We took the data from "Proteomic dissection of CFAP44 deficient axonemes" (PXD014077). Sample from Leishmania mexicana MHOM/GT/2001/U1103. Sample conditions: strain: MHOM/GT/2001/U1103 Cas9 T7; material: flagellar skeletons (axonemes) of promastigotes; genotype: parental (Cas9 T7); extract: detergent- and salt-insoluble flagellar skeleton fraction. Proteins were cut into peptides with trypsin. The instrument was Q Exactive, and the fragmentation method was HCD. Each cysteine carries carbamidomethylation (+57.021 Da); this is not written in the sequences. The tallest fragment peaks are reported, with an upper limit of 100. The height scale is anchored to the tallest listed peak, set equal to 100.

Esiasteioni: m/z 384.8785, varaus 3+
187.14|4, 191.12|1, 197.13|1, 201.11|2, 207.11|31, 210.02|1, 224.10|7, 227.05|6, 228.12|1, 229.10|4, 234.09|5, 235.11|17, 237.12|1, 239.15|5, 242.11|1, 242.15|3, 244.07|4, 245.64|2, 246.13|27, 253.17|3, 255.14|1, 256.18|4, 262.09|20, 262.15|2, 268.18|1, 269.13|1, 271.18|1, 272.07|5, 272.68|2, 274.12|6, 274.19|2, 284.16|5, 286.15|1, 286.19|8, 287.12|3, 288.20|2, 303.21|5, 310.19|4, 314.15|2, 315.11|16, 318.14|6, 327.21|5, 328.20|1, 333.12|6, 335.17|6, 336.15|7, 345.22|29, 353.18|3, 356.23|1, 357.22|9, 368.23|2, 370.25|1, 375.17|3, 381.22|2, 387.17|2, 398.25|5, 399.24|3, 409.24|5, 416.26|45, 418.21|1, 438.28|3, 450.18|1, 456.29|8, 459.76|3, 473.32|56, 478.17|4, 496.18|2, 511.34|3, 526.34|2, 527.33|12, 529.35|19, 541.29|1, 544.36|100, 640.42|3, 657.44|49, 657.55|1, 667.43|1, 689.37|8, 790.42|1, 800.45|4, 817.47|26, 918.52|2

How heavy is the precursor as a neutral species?
Neutral mass = 3 × (m/z − 1.00728) = 1151.614 Da.

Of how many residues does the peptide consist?
Peptide length = 10 residues.

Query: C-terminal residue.
K, that is, lysine.

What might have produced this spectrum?
#1 YATCIAGLRK (99%)

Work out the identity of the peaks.
y5 544.36
y4 473.32
y6 657.44
a2 207.11
internal CI-CO 246.13
y7 817.47
internal TC 262.09
b2 235.11
internal ATC-H2O 315.11
y5-NH3 527.33
y4-NH3 456.29
y2-NH3 286.19
b3 336.15
b3-H2O 318.14
internal ATC 333.12
internal CI 274.12
internal AGLR 398.25
y2 303.21
internal TC-CO 234.09
internal GLR 327.21
y7++ 409.24
internal TC-H2O 244.07
b4-H2O 478.17
y7-NH3 800.45
y6-NH3 640.42
internal IAG 242.15
internal TCI 375.17
y8++ 459.76
b4 496.18
y5++ 272.68
y8 918.52

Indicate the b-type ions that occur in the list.
b2, b3 and b4.

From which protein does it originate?
D-lactate dehydrogenase (cytochrome) (LMXM_27_2020, E9AZA6), residues 22 to 31.

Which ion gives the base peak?
The ion observed at m/z 544.36 is y5. It represents the last 5 residues (AGLRK), charge 1+.